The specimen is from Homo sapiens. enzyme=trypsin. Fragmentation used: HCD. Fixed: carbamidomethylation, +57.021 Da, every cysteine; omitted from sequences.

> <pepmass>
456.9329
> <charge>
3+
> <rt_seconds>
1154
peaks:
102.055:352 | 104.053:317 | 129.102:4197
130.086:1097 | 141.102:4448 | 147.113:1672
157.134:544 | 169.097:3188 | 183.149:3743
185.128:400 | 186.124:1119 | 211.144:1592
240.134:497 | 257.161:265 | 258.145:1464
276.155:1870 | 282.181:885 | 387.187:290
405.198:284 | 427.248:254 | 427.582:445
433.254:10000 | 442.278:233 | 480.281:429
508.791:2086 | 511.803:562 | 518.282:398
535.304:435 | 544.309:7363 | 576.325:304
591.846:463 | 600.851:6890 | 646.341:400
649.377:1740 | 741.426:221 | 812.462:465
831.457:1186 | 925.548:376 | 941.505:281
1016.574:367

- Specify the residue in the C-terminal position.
  Lysine (K).

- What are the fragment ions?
  y1 (147.113), y2 (276.155), y3 (405.198), y4 (518.282), y5 (646.341), y7 (831.457), y8²⁺ (480.281), y9 (1016.574), y9²⁺ (508.791), y10²⁺ (544.309), y11²⁺ (600.851), y12²⁺ (649.377), y12³⁺ (433.254), b2 (169.097), b3 (282.181), y1-H2O (129.102), y1-NH3 (130.086), y2-H2O (258.145), y3-H2O (387.187), y10-H2O²⁺ (535.304), y11-H2O²⁺ (591.846), a2 (141.102), int(LA-CO) (157.134), int(PL-CO) (183.149), int(LA) (185.128), int(GK) (186.124), int(PL) (211.144), int(KQ) (257.161), int(KGKQ) (442.278), imm(E) (102.055)

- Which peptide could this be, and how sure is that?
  {"APLAGKGKQLEEK": 0.99}